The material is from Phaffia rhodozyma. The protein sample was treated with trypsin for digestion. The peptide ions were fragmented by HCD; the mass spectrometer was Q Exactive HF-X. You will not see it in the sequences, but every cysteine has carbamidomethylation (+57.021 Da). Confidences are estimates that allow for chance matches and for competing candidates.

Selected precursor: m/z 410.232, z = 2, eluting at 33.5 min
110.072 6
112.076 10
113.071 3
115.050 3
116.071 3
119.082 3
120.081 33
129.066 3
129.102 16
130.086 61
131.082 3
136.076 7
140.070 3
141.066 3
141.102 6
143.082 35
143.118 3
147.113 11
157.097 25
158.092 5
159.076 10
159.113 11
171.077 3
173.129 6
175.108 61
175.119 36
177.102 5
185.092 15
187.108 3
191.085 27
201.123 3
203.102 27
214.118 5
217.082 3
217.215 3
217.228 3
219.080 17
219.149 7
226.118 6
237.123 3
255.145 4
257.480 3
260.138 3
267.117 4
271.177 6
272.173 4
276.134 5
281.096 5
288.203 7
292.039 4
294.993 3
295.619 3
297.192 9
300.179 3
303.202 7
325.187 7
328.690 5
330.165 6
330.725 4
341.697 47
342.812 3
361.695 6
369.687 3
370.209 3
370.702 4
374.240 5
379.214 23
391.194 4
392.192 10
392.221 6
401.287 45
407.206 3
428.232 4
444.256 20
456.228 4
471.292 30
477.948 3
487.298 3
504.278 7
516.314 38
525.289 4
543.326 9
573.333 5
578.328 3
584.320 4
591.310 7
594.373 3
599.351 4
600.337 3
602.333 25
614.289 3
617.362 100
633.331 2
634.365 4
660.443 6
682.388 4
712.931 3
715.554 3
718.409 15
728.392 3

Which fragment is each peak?
y5 = 617.362 | a2 = 175.108 | y3 = 401.287 | y4 = 516.314 | y1 = 175.119 | b2 = 203.102 | b2-H2O = 185.092 | y6 = 718.409 | y2 = 288.203 | y2-NH3 = 271.177 | internal-TDL = 330.165 | y1-NH3 = 158.092 | y5-H2O = 599.351 | y5-H2O 2+ = 300.179 | y5-NH3 = 600.337

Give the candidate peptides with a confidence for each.
TTTDLLR
Reliability: secure, 99%

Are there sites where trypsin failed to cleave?
None.

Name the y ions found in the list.
y1, y2, y3, y4, y5 and y6.

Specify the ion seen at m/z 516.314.
You are looking at y4 at m/z 516.314, which corresponds to the last 4 residues (DLLR), charge 1+.